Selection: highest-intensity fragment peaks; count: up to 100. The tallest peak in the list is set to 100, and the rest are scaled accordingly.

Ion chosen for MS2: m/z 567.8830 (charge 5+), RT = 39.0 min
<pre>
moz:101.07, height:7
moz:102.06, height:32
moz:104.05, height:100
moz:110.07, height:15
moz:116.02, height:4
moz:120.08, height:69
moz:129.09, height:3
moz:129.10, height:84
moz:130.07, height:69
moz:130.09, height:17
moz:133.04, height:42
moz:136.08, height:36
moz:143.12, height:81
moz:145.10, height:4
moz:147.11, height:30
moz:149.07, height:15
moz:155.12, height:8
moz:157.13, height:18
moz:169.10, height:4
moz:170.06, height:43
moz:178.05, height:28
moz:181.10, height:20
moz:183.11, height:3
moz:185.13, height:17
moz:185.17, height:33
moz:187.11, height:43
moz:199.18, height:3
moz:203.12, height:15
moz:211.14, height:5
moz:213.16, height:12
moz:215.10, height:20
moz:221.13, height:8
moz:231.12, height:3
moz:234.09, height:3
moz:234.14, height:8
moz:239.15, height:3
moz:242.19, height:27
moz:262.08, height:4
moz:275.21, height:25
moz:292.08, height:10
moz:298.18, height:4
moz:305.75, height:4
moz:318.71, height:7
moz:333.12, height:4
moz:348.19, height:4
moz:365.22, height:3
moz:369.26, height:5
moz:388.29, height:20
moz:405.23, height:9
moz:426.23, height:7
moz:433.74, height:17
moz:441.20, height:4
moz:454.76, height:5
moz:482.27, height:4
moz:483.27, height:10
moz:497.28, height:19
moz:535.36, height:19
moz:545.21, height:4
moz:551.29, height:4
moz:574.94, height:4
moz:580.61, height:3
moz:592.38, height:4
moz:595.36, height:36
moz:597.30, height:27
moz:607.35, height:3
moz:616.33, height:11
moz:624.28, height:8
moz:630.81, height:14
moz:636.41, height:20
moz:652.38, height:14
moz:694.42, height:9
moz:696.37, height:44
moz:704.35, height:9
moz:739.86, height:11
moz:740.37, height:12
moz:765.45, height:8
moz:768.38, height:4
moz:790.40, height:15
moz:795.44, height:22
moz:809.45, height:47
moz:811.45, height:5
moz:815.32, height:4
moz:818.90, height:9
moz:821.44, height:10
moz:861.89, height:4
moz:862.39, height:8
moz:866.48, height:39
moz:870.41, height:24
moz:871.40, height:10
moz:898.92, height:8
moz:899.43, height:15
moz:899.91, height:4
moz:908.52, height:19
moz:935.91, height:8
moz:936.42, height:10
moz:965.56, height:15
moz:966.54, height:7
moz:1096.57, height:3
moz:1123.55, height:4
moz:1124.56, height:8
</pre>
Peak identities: 102.06 -> imm. E; 104.05 -> imm. M; 110.07 -> imm. H; 120.08 -> imm. F; 129.10 -> y1-H2O; 130.09 -> y1-NH3; 133.04 -> imm. C(cam); 147.11 -> y1; 185.17 -> a2; 213.16 -> b2; 275.21 -> y2; 298.18 -> b5^2+; 318.71 -> y5^2+; 333.12 -> internal C[Carbamidomethyl]TA; 369.26 -> b3; 388.29 -> y3; 433.74 -> b7^2+; 482.27 -> internal VRPE; 483.27 -> b8^2+; 535.36 -> y4; 580.61 -> y14^3+; 595.36 -> b5; 624.28 -> y15^3+; 630.81 -> y10^2+; 636.41 -> y5; 694.42 -> b6; 704.35 -> y11^2+; 739.86 -> y12^2+; 740.37 -> y12^2+ isotope; 765.45 -> y6; 790.40 -> y13^2+; 861.89 -> y14-NH3^2+; 862.39 -> y14-NH3^2+ isotope; 866.48 -> b7; 870.41 -> y14^2+; 935.91 -> y15^2+; 936.42 -> y15^2+ isotope; 965.56 -> b8; 1096.57 -> b9; 1123.55 -> y9
ID: LVRPEVD[Carbamidomethyl]VMC[Carbamidomethyl]TAFHDNEETFLKK (40%); alternatively LVRPEVDVM[Carbamidomethyl]C[Carbamidomethyl]TAFHDNEETFLKK (30%)
The site of the modification is ambiguous.
Measured neutral mass: 2834.379 Da

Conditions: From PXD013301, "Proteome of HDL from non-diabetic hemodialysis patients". Source organism: Homo sapiens. Sample conditions: material: HDL from plasma; clinical group: healthy control (potential kidney donor). Digestion protease: trypsin. Instrument for these spectra: Q Exactive.